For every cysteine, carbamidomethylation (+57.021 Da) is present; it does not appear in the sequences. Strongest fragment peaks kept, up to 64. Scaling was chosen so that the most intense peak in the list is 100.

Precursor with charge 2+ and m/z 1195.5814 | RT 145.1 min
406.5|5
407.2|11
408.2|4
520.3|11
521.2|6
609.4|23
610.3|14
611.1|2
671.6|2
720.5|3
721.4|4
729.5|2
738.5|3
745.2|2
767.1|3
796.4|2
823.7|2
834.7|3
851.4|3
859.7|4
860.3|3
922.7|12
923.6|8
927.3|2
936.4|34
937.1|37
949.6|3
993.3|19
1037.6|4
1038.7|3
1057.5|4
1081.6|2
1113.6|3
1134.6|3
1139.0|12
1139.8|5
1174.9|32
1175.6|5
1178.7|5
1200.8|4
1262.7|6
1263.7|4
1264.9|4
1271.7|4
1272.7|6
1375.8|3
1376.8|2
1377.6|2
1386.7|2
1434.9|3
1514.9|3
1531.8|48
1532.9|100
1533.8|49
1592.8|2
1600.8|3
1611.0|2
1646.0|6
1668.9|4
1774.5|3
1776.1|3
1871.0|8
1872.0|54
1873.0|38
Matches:
1. (carb)-AYELPELPYAYDALEPHIDK	0.80
Measured neutral mass: 2389.148 Da
Matched peaks:
1531.8 y13+
936.4 y16++
609.4 y5+
1139.0 y19++
922.7 y8+
520.3 b4+
407.2 b3+
923.6 y8+ isotope
1871.0 y16+
1037.6 y9+
721.4 y6-NH3+
1271.7 y11+
408.2 b3+ isotope
1038.7 y9+ isotope
851.4 y7+
738.5 y6+

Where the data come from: Biological source: Bacillus subtilis subsp. subtilis str. 168. Sample conditions: strain: 168 trp+; material: cells; extract: Lys-C digest; method: LTQ Orbitrap Elite, CID. The experiment used CID for fragmentation. Fragment m/z values are accurate only to about 0.5.